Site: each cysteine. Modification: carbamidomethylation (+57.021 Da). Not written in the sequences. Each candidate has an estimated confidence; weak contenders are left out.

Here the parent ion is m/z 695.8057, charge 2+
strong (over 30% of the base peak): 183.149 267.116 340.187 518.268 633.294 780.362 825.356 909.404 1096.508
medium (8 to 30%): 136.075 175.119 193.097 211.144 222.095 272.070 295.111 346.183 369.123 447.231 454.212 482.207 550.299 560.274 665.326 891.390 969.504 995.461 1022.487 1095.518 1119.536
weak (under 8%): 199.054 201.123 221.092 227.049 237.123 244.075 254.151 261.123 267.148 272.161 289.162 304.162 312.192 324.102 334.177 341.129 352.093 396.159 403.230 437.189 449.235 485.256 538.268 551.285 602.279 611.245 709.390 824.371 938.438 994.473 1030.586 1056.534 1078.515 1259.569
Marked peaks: {"y1 +R": 175.119, "y2 +N": 289.162, "y3 +G": 346.183, "y4 +T": 447.231, "y5 +A": 518.268, "y6 +D": 633.294, "y7 +F": 780.362, "y8 +E": 909.404, "y9 +I": 1022.487, "y10 +P": 1119.536, "y10 2+": 560.274, "b2 +CQ(-nh3)": 272.070, "b3 +P": 369.123, "b4 +I": 482.207, "b5 +E": 611.245, "y8-H2O": 891.390, "b3-NH3": 352.093, "a2": 244.075, "a3": 341.129, "a4": 454.212, "int. PI-CO": 183.149, "int. PI": 211.144, "int. PIE": 340.187, "int. PIEFD": 602.279}
Best hit: CQ(-nh3)PIEFDATGNR
Chance of being right: 0.90
PTMs: ammonia loss on Q2
Formula: C58H87N17O21S
Monoisotopic mass: 1389.5983 Da
Precursor error: -1.1 ppm
Cleavages seen: 10 of 11
Protein: Integrin alpha-V (ITGAV, P06756)
Position in protein: 97-108
Species: Homo sapiens

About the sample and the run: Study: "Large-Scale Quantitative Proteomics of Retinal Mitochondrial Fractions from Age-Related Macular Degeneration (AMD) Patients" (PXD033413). Organism: Homo sapiens. The sample: material: retinal pigment epithelium, organelle-enriched fraction; clinical group: early AMD (Minnesota Grading System stage 2). Proteolysis was carried out with trypsin. Spectra from Orbitrap Fusion Lumos.